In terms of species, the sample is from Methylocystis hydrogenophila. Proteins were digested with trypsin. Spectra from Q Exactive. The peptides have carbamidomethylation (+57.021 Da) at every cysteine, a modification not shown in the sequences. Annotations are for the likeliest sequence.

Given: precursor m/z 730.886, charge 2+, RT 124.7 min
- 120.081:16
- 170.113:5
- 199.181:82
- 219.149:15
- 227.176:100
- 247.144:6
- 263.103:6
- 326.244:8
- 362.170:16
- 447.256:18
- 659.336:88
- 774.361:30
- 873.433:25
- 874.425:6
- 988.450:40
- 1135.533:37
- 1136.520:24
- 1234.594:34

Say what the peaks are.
[(227.18, "b2"), (659.34, "y6"), (199.18, "a2"), (988.45, "y9"), (1135.53, "y10"), (1234.59, "y11"), (774.36, "y7"), (873.43, "y8"), (447.26, "y4"), (120.08, "Imm-F"), (362.17, "VFD internal"), (219.15, "VF-CO internal"), (326.24, "b3"), (263.10, "FD internal"), (247.14, "VF internal")]

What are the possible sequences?
  LIVFDVDPDTQAK: firm

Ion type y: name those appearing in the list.
y4, y6, y7, y8, y9, y10 and y11.